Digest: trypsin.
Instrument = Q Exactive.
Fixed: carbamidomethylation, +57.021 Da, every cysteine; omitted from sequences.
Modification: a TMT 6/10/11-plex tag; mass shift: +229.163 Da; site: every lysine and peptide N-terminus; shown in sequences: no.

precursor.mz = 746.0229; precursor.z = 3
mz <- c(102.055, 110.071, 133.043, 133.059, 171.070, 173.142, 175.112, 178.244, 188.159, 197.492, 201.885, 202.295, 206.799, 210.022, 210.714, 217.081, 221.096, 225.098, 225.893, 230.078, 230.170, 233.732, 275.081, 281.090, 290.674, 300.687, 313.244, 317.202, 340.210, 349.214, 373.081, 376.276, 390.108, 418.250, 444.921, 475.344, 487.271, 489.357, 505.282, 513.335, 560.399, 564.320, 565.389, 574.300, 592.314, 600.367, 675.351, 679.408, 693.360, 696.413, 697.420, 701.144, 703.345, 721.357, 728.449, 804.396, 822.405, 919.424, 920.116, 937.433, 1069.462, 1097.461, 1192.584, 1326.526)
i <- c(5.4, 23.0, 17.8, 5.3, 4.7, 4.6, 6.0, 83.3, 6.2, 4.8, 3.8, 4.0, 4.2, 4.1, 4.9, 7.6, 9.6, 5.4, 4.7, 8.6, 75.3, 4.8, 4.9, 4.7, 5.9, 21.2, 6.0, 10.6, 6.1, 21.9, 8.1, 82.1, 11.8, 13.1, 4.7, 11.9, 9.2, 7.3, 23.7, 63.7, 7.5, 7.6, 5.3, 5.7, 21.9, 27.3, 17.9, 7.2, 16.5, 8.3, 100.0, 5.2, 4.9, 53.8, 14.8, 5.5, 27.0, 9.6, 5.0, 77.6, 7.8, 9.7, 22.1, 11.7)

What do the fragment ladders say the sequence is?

The precursor m/z of 746.0229 at charge 3+ translates to a neutral mass of 2235.047 Da.

y ladder (C-terminus first), start = water + proton (19.018):
y1 376.276: +357.258 = K(+229.16)
y2 513.335: +137.059 = H
y3 600.367: +87.032 = S
y4 697.420: +97.053 = P
Difference between MH+ and the last y ion: 1538.63 = unidentified residues

b ions read from the N-terminal end; the starting point is a proton (1.007):
b1 317.202: +316.195 = S with the terminal +229.16
b2 418.250: +101.048 = T
b3 505.282: +87.032 = S
b4 592.314: +87.032 = S
b5 721.357: +129.043 = E
b6 822.405: +101.048 = T
b7 937.433: +115.028 = D
b8 1097.461: +160.028 = C(+57.02)
b10 1326.526: +229.065 = a mass that would fit D + N

Joining the ladders at b 1326.526 and y 697.420: 213.12 = a mass that would fit G + R, or N + V

Putting the steps together: STSSETDC[229.065][213.12]PSHK. This is not a full sequence.

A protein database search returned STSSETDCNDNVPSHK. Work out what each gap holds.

The gap of 229.065 is ND, calculated 229.070.
The gap of 213.12 is NV, calculated 213.111.
The peptide's calculated mass is 2235.048 Da.

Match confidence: firm, 99%
Fragment assignments: 376.276 -> y1; 513.335 -> y2; 600.367 -> y3; 300.687 -> y3 2+; 697.420 -> y4; 349.214 -> y4 2+; 317.202 -> b1; 418.250 -> b2; 505.282 -> b3; 592.314 -> b4; 721.357 -> b5; 822.405 -> b6; 937.433 -> b7; 1097.461 -> b8; 1326.526 -> b10; 679.408 -> y4-H2O; 340.210 -> y4-H2O 2+; 487.271 -> b3-H2O; 574.300 -> b4-H2O; 703.345 -> b5-H2O; 804.396 -> b6-H2O; 919.424 -> b7-H2O; 564.320 -> a4; 693.360 -> a5; 1069.462 -> a8; 217.081 -> int SE; 225.098 -> int SH; 230.078 -> int ND; 275.081 -> int CN; 390.108 -> int DCN; 102.055 -> imm. E; 110.071 -> imm. H; 133.043 -> imm. C(cam); 230.170 -> cleaved tag